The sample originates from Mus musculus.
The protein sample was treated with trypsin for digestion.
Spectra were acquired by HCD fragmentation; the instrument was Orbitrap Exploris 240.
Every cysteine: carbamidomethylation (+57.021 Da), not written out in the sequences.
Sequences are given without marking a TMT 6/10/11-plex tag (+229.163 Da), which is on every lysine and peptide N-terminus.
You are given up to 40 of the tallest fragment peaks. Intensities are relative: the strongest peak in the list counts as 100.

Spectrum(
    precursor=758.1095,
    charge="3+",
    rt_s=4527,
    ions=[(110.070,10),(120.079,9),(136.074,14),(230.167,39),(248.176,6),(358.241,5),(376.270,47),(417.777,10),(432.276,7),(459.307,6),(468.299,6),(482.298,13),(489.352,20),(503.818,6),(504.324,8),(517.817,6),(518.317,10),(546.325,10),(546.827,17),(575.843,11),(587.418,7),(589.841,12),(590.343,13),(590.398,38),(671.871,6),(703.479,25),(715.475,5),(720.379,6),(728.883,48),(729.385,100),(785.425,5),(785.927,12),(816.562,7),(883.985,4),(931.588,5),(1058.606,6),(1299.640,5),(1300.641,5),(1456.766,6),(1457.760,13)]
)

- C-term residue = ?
  Lysine (K).

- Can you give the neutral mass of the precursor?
  M = (m/z − 1.00728) × 3 = 2271.307 Da.

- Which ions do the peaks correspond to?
  y1 at 376.270; y2 at 489.352; y3 at 590.398; y4 at 703.479; y5 at 816.562; y6 at 931.588; b1 at 587.418; b2 at 715.475; b2++ at 358.241; b4++ at 482.298; b5++ at 517.817; b6++ at 546.325; b7++ at 589.841; b9 at 1456.766; b9++ at 728.883; b10++ at 785.425; immonium F at 120.079; immonium Y at 136.074; whole tag at 230.167; b7++ iso1 at 590.343

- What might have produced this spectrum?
    KQFTAGSYDILTIK	0.99

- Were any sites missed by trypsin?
  n = 1; after K1.

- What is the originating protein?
  Protocadherin Fat 3 (Fat3, Q8BNA6), residues 1316 to 1329.

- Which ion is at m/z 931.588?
  The m/z 931.588 peak is y6, meaning the last 6 residues (DILTIK), charge 1+.